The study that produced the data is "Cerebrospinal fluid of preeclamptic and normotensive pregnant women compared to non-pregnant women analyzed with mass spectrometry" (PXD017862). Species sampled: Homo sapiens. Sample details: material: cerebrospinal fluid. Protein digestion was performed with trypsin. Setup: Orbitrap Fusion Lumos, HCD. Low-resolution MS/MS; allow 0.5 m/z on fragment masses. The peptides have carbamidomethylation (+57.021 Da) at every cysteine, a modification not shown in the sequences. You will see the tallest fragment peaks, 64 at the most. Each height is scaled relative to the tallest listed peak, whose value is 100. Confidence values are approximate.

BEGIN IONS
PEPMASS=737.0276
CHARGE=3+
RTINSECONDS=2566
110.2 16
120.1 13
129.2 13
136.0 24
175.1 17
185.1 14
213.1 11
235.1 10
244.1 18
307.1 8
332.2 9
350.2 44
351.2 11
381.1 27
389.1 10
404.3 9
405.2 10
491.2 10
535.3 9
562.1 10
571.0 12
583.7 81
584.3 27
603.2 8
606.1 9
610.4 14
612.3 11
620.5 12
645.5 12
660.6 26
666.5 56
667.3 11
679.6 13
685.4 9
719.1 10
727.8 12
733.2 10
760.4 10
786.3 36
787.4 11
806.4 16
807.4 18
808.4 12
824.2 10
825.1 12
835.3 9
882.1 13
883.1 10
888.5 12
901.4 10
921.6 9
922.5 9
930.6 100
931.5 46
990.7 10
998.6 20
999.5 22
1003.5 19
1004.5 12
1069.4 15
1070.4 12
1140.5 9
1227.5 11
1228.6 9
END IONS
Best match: VIHPDYDAASHDQDIMLLR
Conf.: confident
Modified residues: none | Elemental formula: C96H149N27O31S | Calculated mass: 2208.0634 Da | Precursor mass error: -1.1 ppm | Share of listed intensity explained: 44% | Bonds covered: 12 of 18 | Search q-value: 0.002 | Peptide ends: one end was not made by the enzyme | Order not fixed by the main ion series: V1-I2, Y6-D7, I15-L18
Annotated peaks:
175.1	y1
645.5	y5
760.4	y6
888.5	y7
1003.5	y8
1140.5	y9
571.0	y9++
1227.5	y10
685.4	y12++
824.2	y14++
882.1	y15++
930.6	y16++
666.5	y17+++
213.1	b2
350.2	b3
1069.4	b10
535.3	b10++
332.2	b3-H2O
185.1	a2
381.1	y9+++ or y6++
136.0	imm. Y
351.2	b3 M+1
1004.5	y8 M+1
1070.4	b10 M+1
1228.6	y10 M+1